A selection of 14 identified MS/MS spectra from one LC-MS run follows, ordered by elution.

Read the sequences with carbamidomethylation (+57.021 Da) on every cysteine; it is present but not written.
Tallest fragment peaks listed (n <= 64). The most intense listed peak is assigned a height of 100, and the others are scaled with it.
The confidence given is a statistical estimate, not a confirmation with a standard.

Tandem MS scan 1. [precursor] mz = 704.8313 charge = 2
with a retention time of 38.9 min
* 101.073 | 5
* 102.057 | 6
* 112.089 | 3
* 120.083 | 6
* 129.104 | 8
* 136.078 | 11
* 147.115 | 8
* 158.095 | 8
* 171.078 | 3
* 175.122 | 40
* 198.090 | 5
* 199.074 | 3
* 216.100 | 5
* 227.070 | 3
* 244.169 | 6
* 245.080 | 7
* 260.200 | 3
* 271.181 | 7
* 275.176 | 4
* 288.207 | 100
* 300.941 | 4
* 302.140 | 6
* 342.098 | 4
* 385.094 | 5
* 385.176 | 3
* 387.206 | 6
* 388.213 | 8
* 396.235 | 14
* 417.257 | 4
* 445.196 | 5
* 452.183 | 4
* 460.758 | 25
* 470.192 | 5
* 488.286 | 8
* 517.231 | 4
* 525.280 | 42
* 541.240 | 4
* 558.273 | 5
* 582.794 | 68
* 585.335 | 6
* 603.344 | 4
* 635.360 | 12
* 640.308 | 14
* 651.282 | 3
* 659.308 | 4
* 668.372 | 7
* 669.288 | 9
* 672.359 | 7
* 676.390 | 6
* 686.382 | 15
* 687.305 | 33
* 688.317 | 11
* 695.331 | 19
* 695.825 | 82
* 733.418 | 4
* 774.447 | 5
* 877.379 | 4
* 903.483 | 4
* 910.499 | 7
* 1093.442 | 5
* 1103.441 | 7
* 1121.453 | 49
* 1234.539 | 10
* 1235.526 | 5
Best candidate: EDDEERFAELR [near certain]
Modified residues: none
Matched intensity: 65%
Interpreted peaks:
  288.207 y2
  695.825 precursor-H2O^2
  582.794 y9^2
  1121.453 b9
  525.280 y8^2
  175.122 y1
  460.758 y7^2
  396.235 y6^2
  640.308 y10^2
  635.360 y5
  1234.539 b10
  158.095 y1-NH3
  488.286 y4
  271.181 y2-NH3
  1103.441 b9-H2O
  245.080 b2
  120.083 F immonium
  102.057 a1
  452.183 b7-H2O^2
  903.483 y7-NH3
  342.098 b3-H2O
  112.089 R-NH3 immonium
  227.070 b2-H2O

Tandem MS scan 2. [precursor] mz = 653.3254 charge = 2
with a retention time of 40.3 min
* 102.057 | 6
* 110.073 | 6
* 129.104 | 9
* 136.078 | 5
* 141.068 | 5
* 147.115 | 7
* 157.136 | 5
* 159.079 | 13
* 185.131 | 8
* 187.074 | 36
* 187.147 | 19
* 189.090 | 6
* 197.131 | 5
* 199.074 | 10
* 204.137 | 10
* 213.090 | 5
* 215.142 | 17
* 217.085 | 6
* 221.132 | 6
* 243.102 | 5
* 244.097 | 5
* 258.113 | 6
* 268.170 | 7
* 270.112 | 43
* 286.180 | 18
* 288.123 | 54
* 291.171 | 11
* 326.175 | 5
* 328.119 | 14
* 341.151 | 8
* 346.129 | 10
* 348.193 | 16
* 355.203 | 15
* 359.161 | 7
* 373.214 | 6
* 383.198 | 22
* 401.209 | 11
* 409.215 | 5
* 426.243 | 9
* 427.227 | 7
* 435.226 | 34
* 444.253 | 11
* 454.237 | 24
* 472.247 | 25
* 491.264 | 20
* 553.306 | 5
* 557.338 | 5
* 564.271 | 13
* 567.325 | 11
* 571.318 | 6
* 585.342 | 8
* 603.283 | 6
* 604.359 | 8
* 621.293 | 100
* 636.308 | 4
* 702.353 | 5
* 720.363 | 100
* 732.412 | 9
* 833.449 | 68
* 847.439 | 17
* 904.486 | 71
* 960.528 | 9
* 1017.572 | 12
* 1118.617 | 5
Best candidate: DTELDQLGTASR [very likely]
Modified residues: none
Matched intensity: 10%
Interpreted peaks:
  491.264 y5
  847.439 y8
  328.119 b3-H2O
  199.074 b2-H2O
  346.129 b3
  732.412 y7
  960.528 y9
  102.057 E immonium
  217.085 b2
  189.090 a2

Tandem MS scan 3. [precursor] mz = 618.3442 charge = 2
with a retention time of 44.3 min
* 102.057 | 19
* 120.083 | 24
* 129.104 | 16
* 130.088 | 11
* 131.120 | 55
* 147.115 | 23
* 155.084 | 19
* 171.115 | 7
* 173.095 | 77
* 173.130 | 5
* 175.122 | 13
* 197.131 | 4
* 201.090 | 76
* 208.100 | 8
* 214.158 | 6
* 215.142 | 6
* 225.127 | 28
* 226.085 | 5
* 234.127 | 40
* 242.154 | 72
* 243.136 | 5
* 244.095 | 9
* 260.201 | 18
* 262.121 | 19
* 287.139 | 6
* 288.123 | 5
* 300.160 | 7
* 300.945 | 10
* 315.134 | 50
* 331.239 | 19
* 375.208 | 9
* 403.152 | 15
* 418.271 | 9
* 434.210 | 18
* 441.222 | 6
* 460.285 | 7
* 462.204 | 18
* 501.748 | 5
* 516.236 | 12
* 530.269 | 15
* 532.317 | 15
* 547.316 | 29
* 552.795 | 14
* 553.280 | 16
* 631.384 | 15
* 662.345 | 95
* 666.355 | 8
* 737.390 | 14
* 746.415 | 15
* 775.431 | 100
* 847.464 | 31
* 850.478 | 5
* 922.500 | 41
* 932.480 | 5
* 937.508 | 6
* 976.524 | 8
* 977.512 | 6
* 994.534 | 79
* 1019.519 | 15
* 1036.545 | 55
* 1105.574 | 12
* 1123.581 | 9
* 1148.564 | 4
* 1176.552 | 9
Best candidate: LQFTDVNGTIK [near certain]
Modified residues: none
Matched intensity: 29%
Interpreted peaks:
  994.534 y9
  242.154 b2
  847.464 y8
  225.127 b2-NH3
  120.083 F immonium
  147.115 y1
  260.201 y2
  129.104 y1-H2O
  746.415 y7
  631.384 y6
  532.317 y5
  552.795 y10-H2O^2
  1105.574 y10-NH3
  130.088 y1-NH3
  418.271 y4
  976.524 y9-H2O
  977.512 y9-NH3
  214.158 a2
Looks chimeric with: AENFIDSEALK, 2+, precursor 618.82. Ions: b2 201.090, b3 315.134, y3 331.239, y4 460.285, b4 462.204, y5 547.316, y6 662.345, y7 775.431, y8 922.500, y9 1036.545

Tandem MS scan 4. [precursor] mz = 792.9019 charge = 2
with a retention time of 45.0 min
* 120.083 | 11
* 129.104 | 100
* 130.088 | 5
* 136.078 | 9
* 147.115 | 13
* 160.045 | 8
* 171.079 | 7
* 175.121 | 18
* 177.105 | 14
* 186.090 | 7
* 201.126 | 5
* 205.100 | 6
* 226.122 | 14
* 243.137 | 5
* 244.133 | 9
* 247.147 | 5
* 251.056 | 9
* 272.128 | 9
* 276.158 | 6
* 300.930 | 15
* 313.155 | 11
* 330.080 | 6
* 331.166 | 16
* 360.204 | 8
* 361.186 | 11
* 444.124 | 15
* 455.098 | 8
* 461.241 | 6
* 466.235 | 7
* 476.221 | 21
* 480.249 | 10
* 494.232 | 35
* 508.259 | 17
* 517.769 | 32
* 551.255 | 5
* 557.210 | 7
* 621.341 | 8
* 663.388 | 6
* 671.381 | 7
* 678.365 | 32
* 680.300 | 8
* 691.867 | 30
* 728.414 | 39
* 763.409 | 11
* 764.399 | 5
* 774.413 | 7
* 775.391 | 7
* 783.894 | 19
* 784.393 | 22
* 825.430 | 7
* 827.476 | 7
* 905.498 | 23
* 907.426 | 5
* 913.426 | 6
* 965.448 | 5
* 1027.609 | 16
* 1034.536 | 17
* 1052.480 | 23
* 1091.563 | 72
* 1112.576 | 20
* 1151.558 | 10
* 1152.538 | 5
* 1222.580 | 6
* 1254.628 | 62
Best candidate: SDKYGENLGLFGER [near certain]
Modified residues: none
Matched intensity: 53%
Interpreted peaks:
  1091.563 y10
  1254.628 y11
  494.232 b4
  517.769 y9^2
  678.365 y6
  691.867 y12^2
  905.498 y8
  784.393 precursor-NH3^2
  476.221 b4-H2O
  783.894 precursor-H2O^2
  175.121 y1
  1034.536 y9
  508.259 y4
  331.166 b3
  177.105 internal-FG-CO
  313.155 b3-H2O
  361.186 y3
  120.083 F immonium
  244.133 internal-DK
  136.078 Y immonium
  621.341 y5
  680.300 b6
  466.235 a4
  205.100 internal-FG
  551.255 b5
  907.426 b8

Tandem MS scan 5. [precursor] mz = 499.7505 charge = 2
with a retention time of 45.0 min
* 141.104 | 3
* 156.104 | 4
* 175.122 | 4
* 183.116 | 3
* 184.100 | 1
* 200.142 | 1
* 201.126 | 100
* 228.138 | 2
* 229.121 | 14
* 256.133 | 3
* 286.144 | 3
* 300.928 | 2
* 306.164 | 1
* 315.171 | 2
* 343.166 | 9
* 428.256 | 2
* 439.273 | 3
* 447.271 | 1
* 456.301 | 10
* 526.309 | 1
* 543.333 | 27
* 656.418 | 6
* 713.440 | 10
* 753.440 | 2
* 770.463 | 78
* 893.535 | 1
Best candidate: AMIYVDMR [very likely]
Modified residues: none
Matched intensity: 2%
Interpreted peaks:
  175.122 y1
  306.164 y2

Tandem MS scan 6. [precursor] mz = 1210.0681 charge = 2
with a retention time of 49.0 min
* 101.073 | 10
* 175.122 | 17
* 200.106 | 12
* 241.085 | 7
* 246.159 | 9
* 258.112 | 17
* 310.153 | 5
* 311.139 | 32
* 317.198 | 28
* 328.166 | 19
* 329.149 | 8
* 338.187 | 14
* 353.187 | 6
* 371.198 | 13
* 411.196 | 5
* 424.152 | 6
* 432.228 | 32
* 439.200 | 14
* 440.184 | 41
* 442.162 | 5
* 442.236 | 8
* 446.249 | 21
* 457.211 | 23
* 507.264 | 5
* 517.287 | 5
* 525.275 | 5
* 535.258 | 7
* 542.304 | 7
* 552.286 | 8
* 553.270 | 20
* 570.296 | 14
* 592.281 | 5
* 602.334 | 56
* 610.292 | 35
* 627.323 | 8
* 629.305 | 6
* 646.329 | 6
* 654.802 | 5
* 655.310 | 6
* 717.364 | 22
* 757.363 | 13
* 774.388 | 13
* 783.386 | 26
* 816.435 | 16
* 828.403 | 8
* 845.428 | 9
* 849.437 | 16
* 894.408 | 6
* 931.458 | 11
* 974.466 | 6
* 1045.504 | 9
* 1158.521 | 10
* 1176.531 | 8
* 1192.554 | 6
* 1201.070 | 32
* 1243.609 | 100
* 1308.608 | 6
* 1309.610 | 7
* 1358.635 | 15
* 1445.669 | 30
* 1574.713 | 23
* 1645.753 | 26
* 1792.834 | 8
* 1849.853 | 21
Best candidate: QAQELGFAESDPTNDVDGIDAAR [near certain]
Modified residues: none
Matched intensity: 82%
Interpreted peaks:
  1243.609 y12
  602.334 y6
  440.184 b4-NH3
  610.292 b6-NH3
  1201.070 precursor-H2O^2
  432.228 y4
  311.139 b3-NH3
  1445.669 y14
  317.198 y3
  1645.753 y16
  1574.713 y15
  457.211 b4
  717.364 y7
  1849.853 y18
  553.270 b5-NH3
  328.166 b3
  258.112 internal-QE
  175.122 y1
  816.435 y8
  1358.635 y13
  570.296 b5
  439.200 b4-H2O
  757.363 b7-NH3
  774.388 b7
  371.198 internal-QEL
  200.106 b2
  931.458 y9
  1158.521 b11-H2O
  101.073 a1
  1045.504 y10
  246.159 y2
  845.428 b8
  1792.834 y17
  828.403 b8-NH3
  329.149 internal-AQE
  552.286 b5-H2O
  1176.531 b11
  442.236 internal-AQEL
  627.323 b6
  542.304 a5
  974.466 b9
  353.187 internal-QEL-H2O
  310.153 b3-H2O

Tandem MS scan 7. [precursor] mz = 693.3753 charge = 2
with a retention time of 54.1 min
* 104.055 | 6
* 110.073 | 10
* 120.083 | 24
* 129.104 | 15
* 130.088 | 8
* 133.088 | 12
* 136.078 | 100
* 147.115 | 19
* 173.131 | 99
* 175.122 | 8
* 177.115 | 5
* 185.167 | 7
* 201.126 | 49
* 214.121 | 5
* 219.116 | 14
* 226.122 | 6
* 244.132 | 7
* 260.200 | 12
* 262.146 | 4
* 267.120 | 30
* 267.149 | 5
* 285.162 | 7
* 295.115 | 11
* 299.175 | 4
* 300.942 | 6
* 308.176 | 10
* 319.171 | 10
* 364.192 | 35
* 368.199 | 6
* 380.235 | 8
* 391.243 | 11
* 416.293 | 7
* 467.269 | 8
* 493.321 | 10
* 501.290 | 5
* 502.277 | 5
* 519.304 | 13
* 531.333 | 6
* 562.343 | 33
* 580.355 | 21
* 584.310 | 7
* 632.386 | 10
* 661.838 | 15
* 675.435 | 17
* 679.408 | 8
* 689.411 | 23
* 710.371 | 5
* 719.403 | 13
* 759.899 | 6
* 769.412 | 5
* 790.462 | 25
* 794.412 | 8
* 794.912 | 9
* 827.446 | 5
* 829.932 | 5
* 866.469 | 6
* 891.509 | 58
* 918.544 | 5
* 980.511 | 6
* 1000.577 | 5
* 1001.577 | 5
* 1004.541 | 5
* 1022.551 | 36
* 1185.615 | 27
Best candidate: SLYMTTGIQMLK [near certain]
Modified residues: none
Matched intensity: 63%
Interpreted peaks:
  136.078 Y immonium
  173.131 a2
  891.509 y8
  201.126 b2
  1022.551 y9
  364.192 b3
  267.120 internal-YM-CO
  1185.615 y10
  790.462 y7
  689.411 y6
  147.115 y1
  129.104 y1-H2O
  519.304 y4
  260.200 y2
  391.243 y3
  295.115 internal-YM
  632.386 y5
  130.088 y1-NH3
  584.310 y10-H2O^2
  104.055 M immonium
  1004.541 y9-H2O
  501.290 y4-H2O
  502.277 y4-NH3
  299.175 internal-GIQ

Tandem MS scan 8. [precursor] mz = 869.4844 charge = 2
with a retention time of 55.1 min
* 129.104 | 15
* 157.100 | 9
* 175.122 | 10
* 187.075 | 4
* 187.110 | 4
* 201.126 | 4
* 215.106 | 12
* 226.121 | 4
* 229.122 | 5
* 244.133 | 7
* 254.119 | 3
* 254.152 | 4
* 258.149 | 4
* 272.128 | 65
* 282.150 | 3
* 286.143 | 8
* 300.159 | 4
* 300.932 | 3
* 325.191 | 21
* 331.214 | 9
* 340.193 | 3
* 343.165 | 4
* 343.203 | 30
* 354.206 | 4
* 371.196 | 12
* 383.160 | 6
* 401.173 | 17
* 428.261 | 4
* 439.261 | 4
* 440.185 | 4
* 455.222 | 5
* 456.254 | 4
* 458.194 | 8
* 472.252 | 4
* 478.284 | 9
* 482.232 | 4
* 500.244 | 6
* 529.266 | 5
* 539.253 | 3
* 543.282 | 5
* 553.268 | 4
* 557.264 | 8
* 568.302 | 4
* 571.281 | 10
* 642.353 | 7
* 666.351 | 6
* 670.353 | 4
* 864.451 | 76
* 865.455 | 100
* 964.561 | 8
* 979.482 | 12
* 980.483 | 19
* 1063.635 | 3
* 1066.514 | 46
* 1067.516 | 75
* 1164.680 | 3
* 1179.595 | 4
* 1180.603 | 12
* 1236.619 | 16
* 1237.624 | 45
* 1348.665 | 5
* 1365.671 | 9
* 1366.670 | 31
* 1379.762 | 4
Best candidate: SAVTGGTTVVSDYLVIR [very likely]
Modified residues: none
Matched intensity: 4%
Interpreted peaks:
  175.122 y1
  964.561 y8
  258.149 b3
  1379.762 y13
  1164.680 y10
  1063.635 y9

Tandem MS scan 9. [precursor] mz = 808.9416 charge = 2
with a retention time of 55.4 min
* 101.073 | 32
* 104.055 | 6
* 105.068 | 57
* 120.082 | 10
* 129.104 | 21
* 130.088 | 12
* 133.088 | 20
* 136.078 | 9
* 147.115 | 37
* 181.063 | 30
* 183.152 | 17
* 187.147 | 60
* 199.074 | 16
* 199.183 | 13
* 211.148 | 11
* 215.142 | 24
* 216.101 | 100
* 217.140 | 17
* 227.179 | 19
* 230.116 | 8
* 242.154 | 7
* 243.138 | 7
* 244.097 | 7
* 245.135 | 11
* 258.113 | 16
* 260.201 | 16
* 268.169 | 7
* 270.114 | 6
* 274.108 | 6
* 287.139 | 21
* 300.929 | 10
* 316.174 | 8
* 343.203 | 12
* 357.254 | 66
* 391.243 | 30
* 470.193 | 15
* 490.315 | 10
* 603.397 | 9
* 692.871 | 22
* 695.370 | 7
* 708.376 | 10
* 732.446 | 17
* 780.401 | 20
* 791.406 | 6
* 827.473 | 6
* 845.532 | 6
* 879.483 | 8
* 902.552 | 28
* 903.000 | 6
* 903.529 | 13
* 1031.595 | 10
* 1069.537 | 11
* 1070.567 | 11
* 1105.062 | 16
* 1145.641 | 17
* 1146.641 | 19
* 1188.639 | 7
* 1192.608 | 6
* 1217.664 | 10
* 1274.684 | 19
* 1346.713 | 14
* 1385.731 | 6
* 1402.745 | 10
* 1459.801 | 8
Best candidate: TLQENEGIELVMIK [near certain]
Modified residues: none
Matched intensity: 39%
Interpreted peaks:
  187.147 a2
  147.115 y1
  101.073 Q immonium
  391.243 y3
  902.552 y8
  215.142 b2
  692.871 y12-H2O^2
  129.104 y1-H2O
  1274.684 y11
  1146.641 y10 M+1
  1145.641 y10
  732.446 y6
  260.201 y2
  130.088 y1-NH3
  343.203 b3
  1031.595 y9
  490.315 y4
  1402.745 y12
  603.397 y5
  104.055 M immonium
  1385.731 y12-NH3
  845.532 y7

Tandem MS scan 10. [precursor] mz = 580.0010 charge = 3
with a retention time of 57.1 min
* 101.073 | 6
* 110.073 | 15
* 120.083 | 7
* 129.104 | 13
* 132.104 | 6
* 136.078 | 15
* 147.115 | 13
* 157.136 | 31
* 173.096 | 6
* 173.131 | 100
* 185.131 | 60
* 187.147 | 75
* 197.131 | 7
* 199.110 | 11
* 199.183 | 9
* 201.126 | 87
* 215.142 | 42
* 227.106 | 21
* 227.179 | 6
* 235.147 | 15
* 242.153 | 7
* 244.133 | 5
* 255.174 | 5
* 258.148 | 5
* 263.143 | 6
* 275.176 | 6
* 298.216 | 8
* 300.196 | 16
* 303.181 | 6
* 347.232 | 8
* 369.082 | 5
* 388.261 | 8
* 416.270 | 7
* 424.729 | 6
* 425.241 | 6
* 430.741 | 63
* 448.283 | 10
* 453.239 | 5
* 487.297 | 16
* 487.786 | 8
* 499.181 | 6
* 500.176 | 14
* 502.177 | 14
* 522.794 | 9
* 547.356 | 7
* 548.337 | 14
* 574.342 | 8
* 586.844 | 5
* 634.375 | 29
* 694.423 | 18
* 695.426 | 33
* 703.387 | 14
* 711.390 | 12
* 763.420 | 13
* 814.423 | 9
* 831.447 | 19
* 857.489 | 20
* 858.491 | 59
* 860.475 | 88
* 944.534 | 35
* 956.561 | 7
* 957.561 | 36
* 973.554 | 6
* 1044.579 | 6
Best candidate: (pyro)-QIDILKPVHYYLPR [very likely]
Modified residues: cyclisation to pyroglutamate on the N-terminus
Matched intensity: 10%
Interpreted peaks:
  694.423 b6
  110.073 H immonium
  136.078 Y immonium
  548.337 y4
  711.390 y5
  522.794 y8^2
  197.131 a2
  1044.579 y8
  424.729 y6^2
  101.073 Q immonium
  586.844 y9^2
  453.239 b4
Looks chimeric with: SLVYFVTSLK, 2+, precursor 578.84. Ions: y1 147.115, b2 201.126, b3 300.196, y3 347.232, y4 448.283, y5 547.356, y7 857.489, y8 956.561

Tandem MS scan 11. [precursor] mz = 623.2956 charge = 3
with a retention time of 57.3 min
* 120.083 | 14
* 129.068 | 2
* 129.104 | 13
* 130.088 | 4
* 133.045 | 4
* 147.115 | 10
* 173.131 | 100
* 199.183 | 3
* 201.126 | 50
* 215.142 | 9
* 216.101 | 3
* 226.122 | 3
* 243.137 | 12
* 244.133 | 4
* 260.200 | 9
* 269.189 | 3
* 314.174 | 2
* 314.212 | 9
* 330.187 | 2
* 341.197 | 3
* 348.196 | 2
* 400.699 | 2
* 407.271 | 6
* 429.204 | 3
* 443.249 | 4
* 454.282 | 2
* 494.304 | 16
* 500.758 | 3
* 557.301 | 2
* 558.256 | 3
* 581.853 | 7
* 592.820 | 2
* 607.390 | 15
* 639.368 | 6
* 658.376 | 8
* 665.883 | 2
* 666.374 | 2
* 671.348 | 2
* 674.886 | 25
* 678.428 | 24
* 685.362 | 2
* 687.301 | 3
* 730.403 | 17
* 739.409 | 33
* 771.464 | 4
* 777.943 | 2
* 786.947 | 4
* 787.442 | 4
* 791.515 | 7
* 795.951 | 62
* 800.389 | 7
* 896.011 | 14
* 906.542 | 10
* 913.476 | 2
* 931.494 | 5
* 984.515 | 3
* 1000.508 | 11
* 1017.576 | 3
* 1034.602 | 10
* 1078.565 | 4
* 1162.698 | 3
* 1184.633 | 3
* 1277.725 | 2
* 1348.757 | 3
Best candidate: TNGEDCLFCLGFLGHK [very likely]
Modified residues: only the fixed ones
Matched intensity: 12%
Interpreted peaks:
  120.083 F immonium
  129.104 y1-H2O
  147.115 y1
  658.376 y6
  931.494 y8
  1078.565 y9
  771.464 y7
  130.088 y1-NH3
  133.045 C(cam) immonium
  216.101 b2
  341.197 y3
  454.282 y4

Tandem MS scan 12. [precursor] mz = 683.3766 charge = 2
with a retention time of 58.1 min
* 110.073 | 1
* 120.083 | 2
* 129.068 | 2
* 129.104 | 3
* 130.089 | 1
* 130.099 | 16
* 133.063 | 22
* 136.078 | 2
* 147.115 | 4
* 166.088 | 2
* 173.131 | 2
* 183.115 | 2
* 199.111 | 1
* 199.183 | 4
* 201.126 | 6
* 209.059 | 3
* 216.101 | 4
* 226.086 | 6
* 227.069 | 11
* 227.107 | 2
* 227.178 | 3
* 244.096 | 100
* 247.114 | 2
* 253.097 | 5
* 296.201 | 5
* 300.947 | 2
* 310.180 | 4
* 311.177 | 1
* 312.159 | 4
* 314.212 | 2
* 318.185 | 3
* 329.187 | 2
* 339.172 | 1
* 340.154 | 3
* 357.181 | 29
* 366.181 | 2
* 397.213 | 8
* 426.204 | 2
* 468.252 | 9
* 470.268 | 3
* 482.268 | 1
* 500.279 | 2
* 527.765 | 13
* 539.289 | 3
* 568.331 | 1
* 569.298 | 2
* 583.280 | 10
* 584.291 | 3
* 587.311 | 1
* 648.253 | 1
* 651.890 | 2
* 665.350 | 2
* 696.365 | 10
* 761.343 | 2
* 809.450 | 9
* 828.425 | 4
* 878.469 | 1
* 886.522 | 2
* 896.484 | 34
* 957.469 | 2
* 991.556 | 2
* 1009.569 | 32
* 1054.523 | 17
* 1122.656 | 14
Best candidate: DQILSLIDASYK [near certain]
Modified residues: none
Matched intensity: 72%
Interpreted peaks:
  244.096 b2
  896.484 y8
  1009.569 y9
  357.181 b3
  1122.656 y10
  227.069 b2-NH3
  696.365 y6
  583.280 y5
  468.252 y4
  809.450 y7
  397.213 y3
  226.086 b2-H2O
  201.126 internal-LS
  296.201 internal-ILS-H2O
  147.115 y1
  216.101 a2
  199.183 internal-IL-CO
  310.180 y2
  340.154 b3-NH3
  129.104 y1-H2O
  227.178 internal-IL
  470.268 b4
  539.289 b5-H2O
  173.131 internal-LS-CO
  314.212 internal-ILS
  329.187 a3
  991.556 y9-H2O
  183.115 internal-LS-H2O
  136.078 Y immonium
  130.089 y1-NH3
  878.469 y8-H2O
  339.172 b3-H2O

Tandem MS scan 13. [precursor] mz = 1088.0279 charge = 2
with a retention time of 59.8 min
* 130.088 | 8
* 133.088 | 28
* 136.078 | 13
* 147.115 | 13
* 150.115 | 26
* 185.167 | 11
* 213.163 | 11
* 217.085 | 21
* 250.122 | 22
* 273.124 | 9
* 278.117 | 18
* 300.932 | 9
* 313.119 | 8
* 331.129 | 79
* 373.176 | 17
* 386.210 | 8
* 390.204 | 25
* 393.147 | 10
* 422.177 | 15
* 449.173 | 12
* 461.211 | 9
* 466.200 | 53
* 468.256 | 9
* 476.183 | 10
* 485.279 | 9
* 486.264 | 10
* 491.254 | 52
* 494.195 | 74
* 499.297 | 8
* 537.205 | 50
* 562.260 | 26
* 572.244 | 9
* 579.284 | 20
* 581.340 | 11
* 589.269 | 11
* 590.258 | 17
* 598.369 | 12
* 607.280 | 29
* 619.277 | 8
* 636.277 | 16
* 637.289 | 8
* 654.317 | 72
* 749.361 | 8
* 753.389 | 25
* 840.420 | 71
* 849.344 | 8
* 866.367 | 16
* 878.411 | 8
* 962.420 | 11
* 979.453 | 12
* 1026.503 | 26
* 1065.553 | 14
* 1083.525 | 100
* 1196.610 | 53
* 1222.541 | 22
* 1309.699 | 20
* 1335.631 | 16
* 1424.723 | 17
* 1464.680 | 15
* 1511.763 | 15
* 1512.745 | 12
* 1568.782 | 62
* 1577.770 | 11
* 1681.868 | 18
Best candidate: TDNYLGSDILGWSVYTNEK [near certain]
Modified residues: none
Matched intensity: 72%
Interpreted peaks:
  1083.525 y9
  331.129 b3
  494.195 b4
  654.317 y5
  840.420 y7
  1568.782 y14
  466.200 a4
  1196.610 y10
  491.254 y4
  607.280 b5
  1026.503 y8
  753.389 y6
  390.204 y3
  250.122 internal-NY-CO
  217.085 b2
  1309.699 y11
  579.284 a5
  278.117 internal-NY
  1681.868 y15
  1424.723 y12
  590.258 b5-NH3
  373.176 y3-NH3
  866.367 b8
  1335.631 b12
  1511.763 y13
  136.078 Y immonium
  147.115 y1
  979.453 b9
  962.420 b9-NH3
  589.269 b5-H2O
  476.183 b4-H2O
  393.147 internal-DNY
  313.119 b3-H2O
  849.344 b8-NH3
  637.289 y5-NH3
  130.088 y1-NH3

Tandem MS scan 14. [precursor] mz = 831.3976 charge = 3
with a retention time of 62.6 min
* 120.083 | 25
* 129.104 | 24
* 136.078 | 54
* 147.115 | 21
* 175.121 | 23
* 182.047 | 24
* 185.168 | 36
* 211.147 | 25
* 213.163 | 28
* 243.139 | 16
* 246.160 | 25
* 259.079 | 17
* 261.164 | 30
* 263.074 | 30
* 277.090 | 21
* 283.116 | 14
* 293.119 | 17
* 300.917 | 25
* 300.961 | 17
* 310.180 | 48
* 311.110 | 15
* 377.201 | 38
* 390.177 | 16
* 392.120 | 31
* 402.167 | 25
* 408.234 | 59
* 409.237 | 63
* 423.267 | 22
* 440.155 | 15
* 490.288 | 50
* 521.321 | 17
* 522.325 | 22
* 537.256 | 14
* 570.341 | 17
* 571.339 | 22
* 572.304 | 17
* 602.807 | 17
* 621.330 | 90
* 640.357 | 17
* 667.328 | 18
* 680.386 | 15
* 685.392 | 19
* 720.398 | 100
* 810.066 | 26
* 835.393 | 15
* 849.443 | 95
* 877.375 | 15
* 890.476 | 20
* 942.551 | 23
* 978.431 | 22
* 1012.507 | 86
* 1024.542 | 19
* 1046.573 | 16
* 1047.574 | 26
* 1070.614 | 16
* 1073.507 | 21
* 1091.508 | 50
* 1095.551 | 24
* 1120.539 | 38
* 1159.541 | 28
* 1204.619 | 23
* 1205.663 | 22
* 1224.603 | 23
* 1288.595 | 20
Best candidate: DM(ox)ELDKETLLEM(ox)YEVMLMAR [near certain]
Modified residues: oxidation on M2 and oxidation on M12
Matched intensity: 49%
Interpreted peaks:
  720.398 y6
  849.443 y7
  621.330 y5
  1012.507 y8
  136.078 Y immonium
  490.288 y4
  1091.508 b9
  377.201 y3
  392.120 b3
  263.074 b2
  1159.541 y9
  810.066 precursor-CH4SO^3
  246.160 y2
  1095.551 y9-CH4SO
  175.121 y1
  978.431 b8
  1073.507 b9-H2O
  1288.595 y10
  667.328 b11^2
  602.807 b10^2
  390.177 internal-M(ox)EL
  877.375 b7
  440.155 internal-EM(ox)Y
  537.256 b9-H2O^2

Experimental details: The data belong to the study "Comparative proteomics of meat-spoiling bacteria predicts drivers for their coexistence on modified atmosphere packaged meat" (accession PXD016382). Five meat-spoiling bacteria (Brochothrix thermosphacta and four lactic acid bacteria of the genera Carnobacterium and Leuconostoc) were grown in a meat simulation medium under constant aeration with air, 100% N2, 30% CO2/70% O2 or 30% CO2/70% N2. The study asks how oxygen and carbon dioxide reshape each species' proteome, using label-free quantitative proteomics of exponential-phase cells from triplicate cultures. Recorded for this sample: material: bacterial cells; medium: meat simulation medium; time: exponential growth phase. Proteins were proteolysed with trypsin. Fragment spectra were generated by HCD and measured on Q Exactive HF-X.